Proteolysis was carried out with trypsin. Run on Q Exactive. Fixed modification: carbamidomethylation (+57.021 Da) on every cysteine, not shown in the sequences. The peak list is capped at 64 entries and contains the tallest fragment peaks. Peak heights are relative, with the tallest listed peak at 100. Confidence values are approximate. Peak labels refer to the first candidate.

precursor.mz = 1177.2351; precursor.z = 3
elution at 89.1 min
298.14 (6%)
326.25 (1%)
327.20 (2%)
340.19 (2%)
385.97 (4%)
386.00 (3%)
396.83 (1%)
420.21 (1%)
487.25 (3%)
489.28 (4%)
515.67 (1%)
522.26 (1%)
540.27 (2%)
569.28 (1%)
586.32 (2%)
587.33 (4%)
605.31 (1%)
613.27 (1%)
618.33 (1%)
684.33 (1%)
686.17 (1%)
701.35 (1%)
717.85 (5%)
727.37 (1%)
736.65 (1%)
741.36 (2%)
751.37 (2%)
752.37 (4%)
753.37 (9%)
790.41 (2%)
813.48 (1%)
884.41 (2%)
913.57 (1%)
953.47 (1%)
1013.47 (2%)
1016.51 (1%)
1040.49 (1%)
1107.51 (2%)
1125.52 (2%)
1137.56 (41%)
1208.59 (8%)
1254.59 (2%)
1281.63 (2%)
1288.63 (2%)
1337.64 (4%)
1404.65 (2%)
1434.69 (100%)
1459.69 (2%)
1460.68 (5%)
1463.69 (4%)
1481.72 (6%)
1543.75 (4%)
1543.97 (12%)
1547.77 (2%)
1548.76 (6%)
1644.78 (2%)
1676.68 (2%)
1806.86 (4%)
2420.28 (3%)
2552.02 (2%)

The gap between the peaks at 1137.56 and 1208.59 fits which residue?
It works out to 71.03, which fits alanine (A) (residue mass 71.04).

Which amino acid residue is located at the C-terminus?
The residue is arginine (R).

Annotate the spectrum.
y(5) (489.28); y(6) +E (618.33); y(8) +TA (790.41); y(9) +Y (953.47); y(10) +S (1040.49); y(11) +P (1137.56); y(11)^2+ (569.28); y(12) +A (1208.59); y(13) +E (1337.64); y(14) +P (1434.69); y(14)^2+ (717.85); y(15) +I (1547.77); b(3) +EAP (298.14); b(5) +EL (540.27); b(8) +SQE (884.41); b(11) +QLE (1254.59); b(13) +NL (1481.72); y(28)-17^2+ (1543.75); b(5)-18 (522.26); b(13)-18 (1463.69); int(PEL) (340.19)

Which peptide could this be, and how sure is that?
EAPELSQEQLENLLDSWIPEAPSYTAEGGTVR
Est. probability: 99%
Also possible: none close

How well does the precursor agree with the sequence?
A theoretical m/z of 1177.2372 puts the error at -1.7 ppm.

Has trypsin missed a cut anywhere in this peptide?
No.